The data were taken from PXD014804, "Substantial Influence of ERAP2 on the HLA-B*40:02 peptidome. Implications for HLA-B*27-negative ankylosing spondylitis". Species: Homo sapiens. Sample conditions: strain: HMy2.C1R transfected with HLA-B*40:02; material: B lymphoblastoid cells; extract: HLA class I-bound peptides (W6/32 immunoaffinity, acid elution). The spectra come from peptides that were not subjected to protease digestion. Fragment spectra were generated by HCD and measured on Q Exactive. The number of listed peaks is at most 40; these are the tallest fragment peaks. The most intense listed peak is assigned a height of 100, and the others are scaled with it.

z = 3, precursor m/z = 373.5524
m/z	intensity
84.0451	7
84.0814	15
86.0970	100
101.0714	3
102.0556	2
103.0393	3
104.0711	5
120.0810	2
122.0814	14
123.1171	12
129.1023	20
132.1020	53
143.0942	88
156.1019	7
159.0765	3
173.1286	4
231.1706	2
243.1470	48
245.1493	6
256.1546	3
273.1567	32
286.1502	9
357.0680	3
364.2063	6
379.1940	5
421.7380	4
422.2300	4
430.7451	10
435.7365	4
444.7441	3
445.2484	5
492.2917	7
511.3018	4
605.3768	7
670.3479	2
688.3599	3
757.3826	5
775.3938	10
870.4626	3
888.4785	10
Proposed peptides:
  KEKGSSASLVL	0.90
Mods: none; Chemical formula: C48H87N13O17; Monoisotopic mass: 1117.6343 Da; Explained intensity: 48%; Cleavages seen: 4 of 10; From protein: Solute carrier family 25 member 3 (SLC25A3, Q00325); Location: 293-303; Residues the ladder does not order: K1-A7
Interpreted peaks: 84.0451 [immonium E-H2O], 84.0814 [immonium K-NH3], 86.0970 [immonium L/I], 102.0556 [immonium E], 132.1020 [y1], 231.1706 [y2], 273.1567 [KGS internal], 379.1940 [b8-H2O^2+], 435.7365 [b9-H2O^2+], 444.7441 [b9^2+], 670.3479 [b7-H2O], 688.3599 [b7], 757.3826 [b8-H2O], 775.3938 [b8], 870.4626 [b9-H2O], 888.4785 [b9]